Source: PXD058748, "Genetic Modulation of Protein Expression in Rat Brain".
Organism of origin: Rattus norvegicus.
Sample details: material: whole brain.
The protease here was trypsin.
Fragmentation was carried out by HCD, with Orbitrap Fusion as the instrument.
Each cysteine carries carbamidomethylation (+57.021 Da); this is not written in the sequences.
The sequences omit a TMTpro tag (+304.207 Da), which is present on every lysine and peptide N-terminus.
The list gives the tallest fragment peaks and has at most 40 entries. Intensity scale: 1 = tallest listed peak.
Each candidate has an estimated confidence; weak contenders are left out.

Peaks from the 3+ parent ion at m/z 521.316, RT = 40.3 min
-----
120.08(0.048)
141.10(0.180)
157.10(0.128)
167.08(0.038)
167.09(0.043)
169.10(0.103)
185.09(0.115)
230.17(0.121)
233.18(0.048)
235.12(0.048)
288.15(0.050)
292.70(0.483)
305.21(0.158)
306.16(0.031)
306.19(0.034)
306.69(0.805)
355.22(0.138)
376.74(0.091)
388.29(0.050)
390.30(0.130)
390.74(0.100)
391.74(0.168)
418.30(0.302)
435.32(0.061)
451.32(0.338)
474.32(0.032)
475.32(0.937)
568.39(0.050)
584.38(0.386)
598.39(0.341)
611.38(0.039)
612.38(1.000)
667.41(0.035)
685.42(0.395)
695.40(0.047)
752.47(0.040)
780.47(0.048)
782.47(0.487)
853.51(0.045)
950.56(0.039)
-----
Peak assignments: 612.38: b(3); 475.32: b(2); 306.69: b(3)^2; 782.47: y(4); 685.42: y(3); 584.38: a(3); 598.39: y(2); 451.32: y(1); 418.30: b(1); 141.10: PA-28 internal; 391.74: y(4)^2; 305.21: whole tag; 355.22: b(4)^2; 390.30: a(1); 157.10: PS-28 internal; 185.09: PS internal; 169.10: PA internal; 390.74: b(5)^2; 780.47: b(5); 120.08: immonium F; 235.12: HP internal; 853.51: y(5); 752.47: a(5); 950.56: y(6); 167.08: PS-18 internal; 667.41: y(3)-18; 306.16: HPA internal
Call: IGHPAPSFK 0.99
Chemical formula: C61[13C]14H118N14[15N]4O17
Explained intensity: 85%
Backbone bonds with an ion: 8 of 8
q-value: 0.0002
Measured neutral mass: 1560.926 Da
Stretches of unproven order: none